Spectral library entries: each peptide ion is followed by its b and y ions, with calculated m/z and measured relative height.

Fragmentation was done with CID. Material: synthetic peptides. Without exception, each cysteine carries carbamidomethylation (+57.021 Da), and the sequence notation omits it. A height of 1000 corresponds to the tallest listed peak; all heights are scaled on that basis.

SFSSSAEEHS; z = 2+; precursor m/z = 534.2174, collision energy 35
- 235.108 324 = b2
- 243.109 13 = y2
- 322.140 85 = b3
- 330.135 3 = y6++
- 372.151 46 = y3
- 409.172 40 = b4
- 417.167 64 = y8++
- 481.696 74 = b9++
- 490.701 18 = y9++
- 496.204 50 = b5
- 501.194 142 = y4
- 567.241 28 = b6
- 572.231 167 = y5
- 659.263 143 = y6
- 696.284 21 = b7
- 746.295 190 = y7
- 825.326 20 = b8
- 833.327 1000 = y8
- 962.385 5 = b9
- 980.396 1 = y9

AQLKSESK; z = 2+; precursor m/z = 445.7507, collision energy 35
- 147.113 146 = y1
- 200.103 247 = b2
- 234.145 523 = y2
- 313.187 92 = b3
- 329.182 38 = b6++
- 346.203 49 = y6++
- 363.187 13 = y3
- 372.698 11 = b7++
- 410.232 74 = y7++
- 441.282 2 = b4
- 450.219 23 = y4
- 528.314 30 = b5
- 578.314 223 = y5
- 657.357 745 = b6
- 691.398 1000 = y6
- 744.389 259 = b7
- 819.457 3 = y7

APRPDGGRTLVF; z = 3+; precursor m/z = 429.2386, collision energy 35
- 163.103 1 = b3++
- 166.086 110 = y1
- 169.097 3 = b2
- 211.629 1 = b4++
- 265.155 10 = y2
- 269.143 20 = b5++
- 297.653 1 = b6++
- 318.197 1 = y5++
- 325.198 2 = b3
- 326.164 1 = b7++
- 346.708 3 = y6++
- 375.219 2 = y7++
- 378.239 1 = y3
- 422.251 2 = b4
- 454.738 1 = b9++
- 479.286 1 = y4
- 481.259 3 = y9++
- 511.281 105 = b10++
- 537.278 3 = b5
- 560.815 1000 = b11++
- 594.299 1 = b6
- 607.836 18 = y11++
- 635.388 1 = y5
- 651.321 1 = b7
- 692.409 3 = y6
- 749.430 8 = y7
- 807.422 1 = b8
- 864.457 1 = y8
- 908.470 1 = b9
- 961.510 1 = y9
- 1021.554 1 = b10

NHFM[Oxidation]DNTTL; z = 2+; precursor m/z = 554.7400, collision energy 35
- 233.150 211 = y2
- 252.109 52 = b2
- 331.124 7 = b5++
- 334.197 37 = y3
- 388.145 10 = b6++
- 399.178 11 = b3
- 438.669 66 = b7++
- 448.240 33 = y4
- 489.193 990 = b8++
- 497.719 18 = y8++
- 546.213 1000 = b4
- 563.267 18 = y5
- 661.240 33 = b5
- 710.303 11 = y6
- 775.283 93 = b6
- 857.371 55 = y7
- 876.331 440 = b7
- 977.378 282 = b8
- 994.430 1 = y8

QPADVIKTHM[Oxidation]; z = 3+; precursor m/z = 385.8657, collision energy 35
- 152.060 1 = y2++
- 166.053 120 = y1
- 226.119 3 = b2
- 266.631 196 = y4++
- 297.156 5 = b3
- 303.112 18 = y2
- 323.173 260 = y5++
- 372.707 1000 = y6++
- 376.719 62 = b7++
- 404.160 69 = y3
- 412.183 6 = b4
- 427.243 7 = b8++
- 430.221 886 = y7++
- 465.739 899 = y8++
- 495.772 188 = b9++
- 511.251 4 = b5
- 514.266 18 = y9++
- 532.255 89 = y4
- 624.335 2 = b6
- 645.339 13 = y5
- 744.407 2 = y6
- 752.430 1 = b7
- 859.434 1 = y7